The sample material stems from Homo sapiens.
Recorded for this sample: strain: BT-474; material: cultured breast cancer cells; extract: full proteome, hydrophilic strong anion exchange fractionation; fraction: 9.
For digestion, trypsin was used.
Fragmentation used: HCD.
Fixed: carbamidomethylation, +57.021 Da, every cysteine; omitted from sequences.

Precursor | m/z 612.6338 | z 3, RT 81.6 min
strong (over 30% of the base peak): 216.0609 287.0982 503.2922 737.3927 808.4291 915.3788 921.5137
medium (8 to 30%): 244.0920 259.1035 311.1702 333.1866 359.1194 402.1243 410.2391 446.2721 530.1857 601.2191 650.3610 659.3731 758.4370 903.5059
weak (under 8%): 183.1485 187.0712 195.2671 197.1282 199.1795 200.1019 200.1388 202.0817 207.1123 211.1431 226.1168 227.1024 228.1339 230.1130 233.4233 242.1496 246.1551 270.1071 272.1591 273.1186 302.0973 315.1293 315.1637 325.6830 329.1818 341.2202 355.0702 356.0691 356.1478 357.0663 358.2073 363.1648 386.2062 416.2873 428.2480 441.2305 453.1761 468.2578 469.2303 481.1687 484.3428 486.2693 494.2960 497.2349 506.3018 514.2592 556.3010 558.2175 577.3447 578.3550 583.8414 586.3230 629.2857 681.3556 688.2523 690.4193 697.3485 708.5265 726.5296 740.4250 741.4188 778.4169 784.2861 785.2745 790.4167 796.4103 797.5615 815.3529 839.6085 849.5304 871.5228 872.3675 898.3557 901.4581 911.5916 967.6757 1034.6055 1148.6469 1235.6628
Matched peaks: {"y2": 246.1551, "y3": 333.1866, "y4": 446.2721, "y5": 503.2922, "y6": 650.3610, "y6²⁺": 325.6830, "y7": 737.3927, "y8": 808.4291, "y9": 921.5137, "y10": 1034.6055, "y11": 1148.6469, "y12": 1235.6628, "b2": 216.0609, "b3": 287.0982, "b4": 402.1243, "b5": 530.1857, "b6": 601.2191, "b7": 688.2523, "b9": 915.3788, "y5-NH3": 486.2693, "y8-H2O": 790.4167, "y9-H2O": 903.5059, "b8-H2O": 784.2861, "b8-NH3": 785.2745, "b9-NH3": 898.3557, "a3": 259.1035, "DA internal": 187.0712, "QA internal": 200.1019, "NI-CO internal": 200.1388, "SN internal": 202.0817, "NI internal": 228.1339, "DQ internal": 244.0920, "LAS internal": 272.1591, "ASN internal": 273.1186, "DAD internal": 302.0973, "ADQ internal": 315.1293, "SNI internal": 315.1637, "GLSA internal": 329.1818, "NIL internal": 341.2202, "ASFG internal": 363.1648, "SNIL internal": 428.2480}
Candidates, best first:
  (carb)-GDADQASNILASFGLSAR (prob. 99%)
Elemental formula: C76H122N24O29; Monoisotopic mass: 1834.8810 Da; Precursor mass error: -0.8 ppm; Intensity explained: 72%; Cleavages seen: 15 of 17; Protein: Matrin-3 (MATR3, P43243); Residues: 103-120; Order not shown by the fragments: G1-D2, A17-R18